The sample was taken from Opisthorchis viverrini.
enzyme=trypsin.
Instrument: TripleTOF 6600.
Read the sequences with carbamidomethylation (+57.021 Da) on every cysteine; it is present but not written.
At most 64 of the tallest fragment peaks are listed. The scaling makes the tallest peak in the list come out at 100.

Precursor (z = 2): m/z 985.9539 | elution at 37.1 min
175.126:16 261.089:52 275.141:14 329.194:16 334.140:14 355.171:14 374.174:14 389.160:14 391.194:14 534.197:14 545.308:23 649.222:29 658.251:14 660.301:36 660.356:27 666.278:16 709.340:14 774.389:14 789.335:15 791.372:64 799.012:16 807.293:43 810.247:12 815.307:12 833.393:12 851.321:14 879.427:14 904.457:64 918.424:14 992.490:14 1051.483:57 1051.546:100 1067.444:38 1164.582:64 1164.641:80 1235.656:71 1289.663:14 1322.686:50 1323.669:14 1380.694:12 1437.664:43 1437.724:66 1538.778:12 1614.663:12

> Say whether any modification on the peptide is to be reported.
No reportable modification.

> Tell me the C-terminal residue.
Arginine, i.e. R.

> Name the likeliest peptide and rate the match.
MELCDSAIFLMDQELR
Posterior probability: 99%

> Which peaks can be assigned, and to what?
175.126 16 n/a
261.089 52 b2
275.141 14 n/a
329.194 16 n/a
334.140 14 n/a
355.171 14 n/a
374.174 14 b3
389.160 14 n/a
391.194 14 n/a
534.197 14 b4
545.308 23 y4
649.222 29 b5
658.251 14 n/a
660.301 36 n/a
660.356 27 y5
666.278 16 n/a
709.340 14 n/a
774.389 14 n/a
789.335 15 n/a
791.372 64 y6
799.012 16 n/a
807.293 43 b7
810.247 12 n/a
815.307 12 n/a
833.393 12 n/a
851.321 14 n/a
879.427 14 n/a
904.457 64 y7
918.424 14 n/a
992.490 14 n/a
1051.483 57 n/a
1051.546 100 y8
1067.444 38 b9
1164.582 64 y9
1164.641 80 n/a
1235.656 71 y10
1289.663 14 n/a
1322.686 50 y11
1323.669 14 y11 13C
1380.694 12 n/a
1437.664 43 n/a
1437.724 66 y12
1538.778 12 n/a
1614.663 12 n/a